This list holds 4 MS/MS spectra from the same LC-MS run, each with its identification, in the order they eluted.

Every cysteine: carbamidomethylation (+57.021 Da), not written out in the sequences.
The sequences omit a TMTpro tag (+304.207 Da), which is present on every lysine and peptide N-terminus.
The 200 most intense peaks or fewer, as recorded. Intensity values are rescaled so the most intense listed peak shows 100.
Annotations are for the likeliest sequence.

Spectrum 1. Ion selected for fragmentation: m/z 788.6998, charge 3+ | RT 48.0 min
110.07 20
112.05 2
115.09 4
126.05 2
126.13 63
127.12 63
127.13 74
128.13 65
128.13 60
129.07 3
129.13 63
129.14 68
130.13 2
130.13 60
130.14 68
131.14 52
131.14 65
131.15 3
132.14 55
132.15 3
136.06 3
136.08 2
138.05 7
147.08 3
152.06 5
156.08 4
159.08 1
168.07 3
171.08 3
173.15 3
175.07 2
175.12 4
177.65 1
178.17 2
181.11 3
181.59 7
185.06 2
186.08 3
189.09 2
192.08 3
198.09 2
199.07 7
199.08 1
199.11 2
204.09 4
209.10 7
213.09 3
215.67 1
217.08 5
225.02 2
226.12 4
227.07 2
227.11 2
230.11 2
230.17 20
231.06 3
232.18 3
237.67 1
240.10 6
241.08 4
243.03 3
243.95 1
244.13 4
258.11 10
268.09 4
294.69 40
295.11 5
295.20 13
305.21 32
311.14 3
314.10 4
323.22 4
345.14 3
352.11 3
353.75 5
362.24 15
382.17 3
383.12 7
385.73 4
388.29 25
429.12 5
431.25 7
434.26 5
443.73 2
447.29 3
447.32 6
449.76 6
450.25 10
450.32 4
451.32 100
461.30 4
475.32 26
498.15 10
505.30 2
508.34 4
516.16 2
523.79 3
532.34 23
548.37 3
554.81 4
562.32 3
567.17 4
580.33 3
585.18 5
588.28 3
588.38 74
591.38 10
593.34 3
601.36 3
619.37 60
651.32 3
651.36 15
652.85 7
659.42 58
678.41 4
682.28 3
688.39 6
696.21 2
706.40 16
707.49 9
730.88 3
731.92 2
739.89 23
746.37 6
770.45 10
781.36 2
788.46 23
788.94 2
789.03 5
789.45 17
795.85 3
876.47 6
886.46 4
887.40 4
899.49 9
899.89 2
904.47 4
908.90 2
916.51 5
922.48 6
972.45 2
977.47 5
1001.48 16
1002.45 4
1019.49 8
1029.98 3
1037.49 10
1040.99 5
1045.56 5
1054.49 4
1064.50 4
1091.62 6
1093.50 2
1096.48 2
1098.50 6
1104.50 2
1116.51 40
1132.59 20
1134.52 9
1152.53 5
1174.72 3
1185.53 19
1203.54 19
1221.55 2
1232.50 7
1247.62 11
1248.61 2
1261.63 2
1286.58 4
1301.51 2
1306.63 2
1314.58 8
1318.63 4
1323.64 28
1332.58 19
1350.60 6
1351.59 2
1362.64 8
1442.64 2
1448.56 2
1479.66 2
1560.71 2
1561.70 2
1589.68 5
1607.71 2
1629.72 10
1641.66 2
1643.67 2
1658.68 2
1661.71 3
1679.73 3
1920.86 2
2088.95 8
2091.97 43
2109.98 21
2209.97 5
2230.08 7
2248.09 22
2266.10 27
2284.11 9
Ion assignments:
  451.32 y1+
  588.38 y2+
  294.69 y2++
  659.42 y3+
  916.51 y5+
  1045.56 y6+
  1132.59 y7+
  1247.62 y8+
  1362.64 y9+
  1658.68 y11+
  362.24 b1+
  475.32 b2+
  532.34 b3+
  619.37 b4+
  706.40 b5+
  1002.45 b7+
  1232.50 b9+
  1448.56 b11+
  770.45 y4-H2O+
  385.73 y4-H2O++
  899.49 y5-NH3+
  449.76 y5-H2O++
  450.25 y5-NH3++
  1560.71 y11-H3PO4+
  1641.66 y11-NH3+
  601.36 b4-H2O+
  688.39 b5-H2O+
  904.47 b7-H3PO4+
  1019.49 b8-H3PO4+
  1134.52 b9-H3PO4+
  1221.55 b10-H3PO4+
  1301.51 b10-H2O+
  1350.60 b11-H3PO4+
  1607.71 b13-H3PO4+
  447.32 a2+
  591.38 a4+
  678.41 a5+
  147.08 SS-CO internal
  175.07 SS internal
  181.11 AH-CO internal
  189.09 SE-CO internal
  199.07 SE-H2O internal
  209.10 AH internal
  217.08 SE internal
  230.11 EQ-CO internal
  231.06 DD internal
  240.10 EQ-H2O internal
  258.11 EQ internal
  345.14 SEQ internal
  110.07 imm. H
  305.21 cleaved tag
  126.13 tag reporter
  127.12 tag reporter
  127.13 tag reporter
  128.13 tag reporter
  128.13 tag reporter
  129.13 tag reporter
  129.14 tag reporter
  130.13 tag reporter
  130.13 tag reporter
  130.14 tag reporter
  131.14 tag reporter
  131.14 tag reporter
  131.15 tag reporter
  132.14 tag reporter
  132.15 tag reporter
  295.20 y2++ isotope
Leading candidate: GLGSST[Phospho]DDDSEQEAHK
Match probability: 90%
Other contenders: GLGSS[Phospho]TDDDSEQEAHK - 5%
Modified residues: phosphorylation on T6
Monoisotopic mass: 2363.0775 Da
Intensity explained: 64%
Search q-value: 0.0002

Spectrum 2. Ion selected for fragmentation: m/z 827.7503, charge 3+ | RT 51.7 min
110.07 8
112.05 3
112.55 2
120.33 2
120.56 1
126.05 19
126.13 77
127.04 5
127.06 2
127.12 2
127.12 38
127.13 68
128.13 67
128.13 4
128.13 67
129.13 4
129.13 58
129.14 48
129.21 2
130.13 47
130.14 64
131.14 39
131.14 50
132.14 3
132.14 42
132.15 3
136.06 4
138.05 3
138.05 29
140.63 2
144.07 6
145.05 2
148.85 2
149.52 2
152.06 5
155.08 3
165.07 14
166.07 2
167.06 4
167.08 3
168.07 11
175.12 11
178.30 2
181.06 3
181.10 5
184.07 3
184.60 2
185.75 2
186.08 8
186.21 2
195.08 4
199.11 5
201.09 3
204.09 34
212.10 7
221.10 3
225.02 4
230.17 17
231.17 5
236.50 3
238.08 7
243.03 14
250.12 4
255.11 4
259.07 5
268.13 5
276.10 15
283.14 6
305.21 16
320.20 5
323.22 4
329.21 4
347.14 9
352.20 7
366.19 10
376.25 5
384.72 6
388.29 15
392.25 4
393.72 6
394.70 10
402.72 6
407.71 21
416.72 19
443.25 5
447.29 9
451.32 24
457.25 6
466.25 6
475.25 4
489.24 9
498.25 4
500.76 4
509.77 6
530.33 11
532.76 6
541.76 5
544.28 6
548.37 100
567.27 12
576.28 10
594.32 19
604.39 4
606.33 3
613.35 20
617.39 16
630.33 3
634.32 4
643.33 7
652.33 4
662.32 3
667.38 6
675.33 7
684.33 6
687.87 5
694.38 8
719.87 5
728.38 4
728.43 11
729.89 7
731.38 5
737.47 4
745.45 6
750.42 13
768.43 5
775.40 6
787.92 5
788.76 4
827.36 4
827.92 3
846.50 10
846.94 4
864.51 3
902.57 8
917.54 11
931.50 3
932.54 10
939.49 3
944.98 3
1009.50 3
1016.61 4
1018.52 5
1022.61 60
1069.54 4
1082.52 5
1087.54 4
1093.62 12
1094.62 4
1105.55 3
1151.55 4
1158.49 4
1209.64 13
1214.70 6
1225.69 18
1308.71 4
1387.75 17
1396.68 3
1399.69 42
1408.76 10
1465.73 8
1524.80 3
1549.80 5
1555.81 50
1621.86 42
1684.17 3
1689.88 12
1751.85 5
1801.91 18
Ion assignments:
  451.32 y1+
  548.37 y2+
  376.25 b1+
  447.29 b2+
  594.32 b3+
  731.38 b4+
  366.19 b4++
  416.72 b5++
  498.25 b6++
  1082.52 b7+
  541.76 b7++
  684.33 b10++
  617.39 y3-H3PO4+
  745.45 y4-H3PO4+
  846.50 y5-H3PO4+
  917.54 y6-H3PO4+
  1016.61 y7-H3PO4+
  1214.70 y9-H3PO4+
  530.33 b3-CH4SO+
  667.38 b4-CH4SO+
  768.43 b5-CH4SO+
  407.71 b5-H2O++
  489.24 b6-H2O++
  1018.52 b7-CH4SO+
  532.76 b7-H2O++
  1105.55 b8-CH4SO+
  1151.55 b8-H2O+
  576.28 b8-H2O++
  675.33 b10-H2O++
  110.07 imm. H
  305.21 cleaved tag
  126.13 tag reporter
  127.12 tag reporter
  127.12 tag reporter
  127.13 tag reporter
  128.13 tag reporter
  128.13 tag reporter
  128.13 tag reporter
  129.13 tag reporter
  129.13 tag reporter
  129.14 tag reporter
  130.13 tag reporter
  130.14 tag reporter
  131.14 tag reporter
  131.14 tag reporter
  132.14 tag reporter
  132.14 tag reporter
  132.15 tag reporter
Leading candidate: AAM[Oxidation]HTYSSPTVATQS[Phospho]PK
Match probability: 98%
Modified residues: oxidation on M3 and phosphorylation on S15
Monoisotopic mass: 2480.2268 Da
Intensity explained: 53%

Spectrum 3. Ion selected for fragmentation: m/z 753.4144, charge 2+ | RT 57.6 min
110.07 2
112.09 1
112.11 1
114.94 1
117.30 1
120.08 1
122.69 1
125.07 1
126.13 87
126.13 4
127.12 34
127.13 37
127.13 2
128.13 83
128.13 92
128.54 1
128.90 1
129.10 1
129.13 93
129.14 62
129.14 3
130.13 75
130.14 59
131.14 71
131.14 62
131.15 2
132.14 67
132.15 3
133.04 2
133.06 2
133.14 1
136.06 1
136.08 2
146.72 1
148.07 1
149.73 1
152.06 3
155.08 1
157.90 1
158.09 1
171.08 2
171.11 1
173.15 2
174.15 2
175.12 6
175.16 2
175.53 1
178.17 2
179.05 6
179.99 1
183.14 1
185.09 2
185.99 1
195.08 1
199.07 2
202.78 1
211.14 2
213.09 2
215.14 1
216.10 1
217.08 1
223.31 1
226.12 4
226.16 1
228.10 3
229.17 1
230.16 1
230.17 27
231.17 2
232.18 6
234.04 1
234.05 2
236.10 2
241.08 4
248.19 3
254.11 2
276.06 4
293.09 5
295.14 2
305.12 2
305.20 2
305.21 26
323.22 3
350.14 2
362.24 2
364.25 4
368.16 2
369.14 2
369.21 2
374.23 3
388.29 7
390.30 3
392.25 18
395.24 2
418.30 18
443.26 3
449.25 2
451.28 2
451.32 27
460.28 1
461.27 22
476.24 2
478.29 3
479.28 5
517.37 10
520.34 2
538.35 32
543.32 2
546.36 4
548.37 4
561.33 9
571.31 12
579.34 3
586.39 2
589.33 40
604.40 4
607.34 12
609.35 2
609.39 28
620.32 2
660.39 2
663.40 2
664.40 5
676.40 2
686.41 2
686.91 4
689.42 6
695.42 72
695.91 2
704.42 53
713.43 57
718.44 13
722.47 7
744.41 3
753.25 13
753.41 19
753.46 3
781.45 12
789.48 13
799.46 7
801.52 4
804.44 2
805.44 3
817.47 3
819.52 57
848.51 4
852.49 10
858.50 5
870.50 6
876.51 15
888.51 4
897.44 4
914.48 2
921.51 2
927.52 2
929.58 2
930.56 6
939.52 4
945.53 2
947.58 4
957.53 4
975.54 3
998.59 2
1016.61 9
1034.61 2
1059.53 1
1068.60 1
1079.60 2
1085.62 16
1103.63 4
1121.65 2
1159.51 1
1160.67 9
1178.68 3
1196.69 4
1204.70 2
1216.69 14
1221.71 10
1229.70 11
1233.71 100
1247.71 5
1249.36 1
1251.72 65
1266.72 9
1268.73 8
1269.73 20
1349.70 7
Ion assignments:
  451.32 y1+
  538.35 y2+
  609.39 y3+
  722.47 y4+
  819.52 y5+
  947.58 y6+
  392.25 b1+
  897.44 b5+
  520.34 y2-H2O+
  801.52 y5-H2O+
  929.58 y6-H2O+
  930.56 y6-NH3+
  1016.61 y7-H3PO4+
  461.27 b2-H3PO4+
  589.33 b3-H3PO4+
  799.46 b5-H3PO4+
  870.50 b6-H3PO4+
  957.53 b7-H3PO4+
  364.25 a1+
  704.42 prec-H3PO4++
  744.41 prec-H2O++
  753.41 prec++
  369.21 PLAS internal
  305.21 cleaved tag
  126.13 tag reporter
  126.13 tag reporter
  127.12 tag reporter
  127.13 tag reporter
  127.13 tag reporter
  128.13 tag reporter
  128.13 tag reporter
  129.13 tag reporter
  129.14 tag reporter
  129.14 tag reporter
  130.13 tag reporter
  130.14 tag reporter
  131.14 tag reporter
  131.14 tag reporter
  131.15 tag reporter
  132.14 tag reporter
  132.15 tag reporter
  133.14 tag reporter
Leading candidate: SS[Phospho]QPLASK
Match probability: 95%
Modified residues: phosphorylation on S2
Monoisotopic mass: 1504.8148 Da
Intensity explained: 59%
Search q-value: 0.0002

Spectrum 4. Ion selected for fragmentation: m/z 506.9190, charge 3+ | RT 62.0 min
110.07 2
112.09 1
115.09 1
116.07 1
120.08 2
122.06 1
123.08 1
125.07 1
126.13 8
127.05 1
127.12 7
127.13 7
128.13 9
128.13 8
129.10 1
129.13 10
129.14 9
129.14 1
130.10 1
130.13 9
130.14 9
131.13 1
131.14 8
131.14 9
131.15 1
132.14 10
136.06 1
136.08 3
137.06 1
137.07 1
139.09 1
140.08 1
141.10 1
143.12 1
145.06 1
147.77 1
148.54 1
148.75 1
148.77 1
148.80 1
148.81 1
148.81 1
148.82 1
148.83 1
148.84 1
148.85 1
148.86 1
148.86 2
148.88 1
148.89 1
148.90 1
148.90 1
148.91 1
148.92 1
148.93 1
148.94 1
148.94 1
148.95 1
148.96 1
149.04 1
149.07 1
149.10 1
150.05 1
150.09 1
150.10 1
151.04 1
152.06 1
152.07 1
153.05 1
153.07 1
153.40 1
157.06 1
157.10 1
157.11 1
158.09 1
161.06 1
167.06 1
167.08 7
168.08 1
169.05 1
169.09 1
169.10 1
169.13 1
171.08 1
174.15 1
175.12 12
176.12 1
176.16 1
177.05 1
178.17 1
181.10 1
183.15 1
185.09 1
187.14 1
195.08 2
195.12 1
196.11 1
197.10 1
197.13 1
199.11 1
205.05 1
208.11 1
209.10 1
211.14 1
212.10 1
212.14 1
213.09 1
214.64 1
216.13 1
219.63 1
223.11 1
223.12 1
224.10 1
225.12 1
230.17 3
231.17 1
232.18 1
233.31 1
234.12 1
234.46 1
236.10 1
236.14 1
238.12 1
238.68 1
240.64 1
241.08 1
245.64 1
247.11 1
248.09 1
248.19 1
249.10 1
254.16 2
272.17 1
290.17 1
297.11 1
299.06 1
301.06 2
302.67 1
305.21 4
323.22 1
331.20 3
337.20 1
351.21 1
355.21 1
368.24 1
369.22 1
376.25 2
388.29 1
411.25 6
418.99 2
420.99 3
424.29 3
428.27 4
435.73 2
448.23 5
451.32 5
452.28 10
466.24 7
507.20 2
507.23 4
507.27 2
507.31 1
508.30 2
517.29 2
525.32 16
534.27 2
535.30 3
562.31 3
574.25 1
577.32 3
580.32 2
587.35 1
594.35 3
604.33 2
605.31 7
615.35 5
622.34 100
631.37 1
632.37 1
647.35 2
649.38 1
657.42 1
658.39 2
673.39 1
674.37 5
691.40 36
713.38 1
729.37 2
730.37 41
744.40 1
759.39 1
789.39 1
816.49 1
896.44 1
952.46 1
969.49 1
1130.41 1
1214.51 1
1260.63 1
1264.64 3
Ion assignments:
  175.12 y1+
  428.27 y3+
  214.64 y3++
  525.32 y4+
  452.28 b1+
  615.35 b2+
  730.37 b3+
  157.11 y1-H2O+
  158.09 y1-NH3+
  411.25 y3-NH3+
  507.31 y4-H2O+
  594.35 y5-H3PO4+
  691.40 y6-H3PO4+
  969.49 y8-H3PO4+
  896.44 b5-H3PO4+
  424.29 a1+
  587.35 a2+
  185.09 DP-CO internal
  213.09 DP internal
  254.16 PR internal
  351.21 PPR internal
  112.09 imm. R-NH3
  120.08 imm. F
  136.08 imm. Y
  305.21 cleaved tag
  126.13 tag reporter
  127.12 tag reporter
  127.13 tag reporter
  128.13 tag reporter
  128.13 tag reporter
  129.13 tag reporter
  129.14 tag reporter
  129.14 tag reporter
  130.13 tag reporter
  130.14 tag reporter
  131.13 tag reporter
  131.14 tag reporter
  131.14 tag reporter
  131.15 tag reporter
  132.14 tag reporter
  176.12 y1+ isotope
Leading candidate: FYDPS[Phospho]PPRR
Match probability: 99%
Modified residues: phosphorylation on S5
Monoisotopic mass: 1517.7353 Da
Intensity explained: 51%
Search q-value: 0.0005

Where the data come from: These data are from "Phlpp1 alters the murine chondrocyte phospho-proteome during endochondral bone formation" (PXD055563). The sample analysed here came from Mus musculus. Sample details: material: chondrocytes; extract: phosphopeptide enriched (Fe-NTA); fraction: 11. Digestion enzyme: trypsin. Note that the instrument was Orbitrap Fusion Lumos.